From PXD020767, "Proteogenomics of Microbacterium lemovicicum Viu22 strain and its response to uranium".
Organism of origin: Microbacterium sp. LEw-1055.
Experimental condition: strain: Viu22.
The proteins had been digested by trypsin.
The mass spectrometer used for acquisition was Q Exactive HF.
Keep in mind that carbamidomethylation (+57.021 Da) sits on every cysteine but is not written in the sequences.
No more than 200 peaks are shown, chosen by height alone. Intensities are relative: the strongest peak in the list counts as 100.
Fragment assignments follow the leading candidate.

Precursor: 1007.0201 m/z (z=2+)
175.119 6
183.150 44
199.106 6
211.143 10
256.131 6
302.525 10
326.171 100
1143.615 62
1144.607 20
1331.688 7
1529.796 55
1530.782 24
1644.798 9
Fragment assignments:
m/z 175.119: y1
m/z 183.150: int. PI-CO
m/z 199.106: int. PT
m/z 211.143: int. PI
m/z 256.131: b3
m/z 326.171: int. PID
m/z 1143.615: y10
m/z 1331.688: y12
m/z 1529.796: y14
m/z 1644.798: y15
ID: SAPIDPTSTPAWSELTALR (strong, 90%)
Elemental formula: C89H141N23O30 | Error: +2.1 ppm | Backbone bonds with an ion: 6 of 18 | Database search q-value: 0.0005